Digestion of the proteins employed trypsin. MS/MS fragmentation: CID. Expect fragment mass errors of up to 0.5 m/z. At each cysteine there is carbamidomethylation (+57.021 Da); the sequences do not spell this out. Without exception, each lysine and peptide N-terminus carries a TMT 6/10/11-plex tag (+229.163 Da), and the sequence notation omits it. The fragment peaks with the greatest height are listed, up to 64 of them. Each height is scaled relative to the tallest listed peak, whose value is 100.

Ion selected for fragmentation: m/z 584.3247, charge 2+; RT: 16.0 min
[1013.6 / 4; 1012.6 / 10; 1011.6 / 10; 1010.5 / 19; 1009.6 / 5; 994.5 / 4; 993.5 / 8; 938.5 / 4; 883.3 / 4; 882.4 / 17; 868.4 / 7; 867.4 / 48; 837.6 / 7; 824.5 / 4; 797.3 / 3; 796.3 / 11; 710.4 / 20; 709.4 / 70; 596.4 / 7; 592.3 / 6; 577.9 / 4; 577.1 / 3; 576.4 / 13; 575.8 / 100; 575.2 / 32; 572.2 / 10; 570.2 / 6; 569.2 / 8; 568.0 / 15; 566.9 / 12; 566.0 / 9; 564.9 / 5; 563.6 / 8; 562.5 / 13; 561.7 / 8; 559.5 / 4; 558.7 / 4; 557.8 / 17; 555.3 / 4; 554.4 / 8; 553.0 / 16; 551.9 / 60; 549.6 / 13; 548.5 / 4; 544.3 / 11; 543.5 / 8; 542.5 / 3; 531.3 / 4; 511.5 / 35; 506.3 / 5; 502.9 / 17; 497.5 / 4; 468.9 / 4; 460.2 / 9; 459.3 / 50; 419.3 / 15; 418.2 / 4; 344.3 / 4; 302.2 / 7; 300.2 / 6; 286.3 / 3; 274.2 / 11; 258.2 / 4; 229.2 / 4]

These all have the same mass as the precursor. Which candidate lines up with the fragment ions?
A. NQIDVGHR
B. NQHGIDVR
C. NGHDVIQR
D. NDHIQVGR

Answer: D (NDHIQVGR). Totals of matched b and y ions: 4 for A, 6 for B, 5 for C and 12 for D.

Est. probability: 0.95
Peak labels: 344.3 -> b1+ | 419.3 -> b5++ | 459.3 -> y4+ or b2+ | 554.4 -> y5-H2O+ | 575.8 -> parent-H2O++ | 596.4 -> b3+ | 709.4 -> y6+ | 710.4 -> y6+ isotope | 824.5 -> y7+ | 837.6 -> b5+ | 993.5 -> b7+ | 994.5 -> b7+ isotope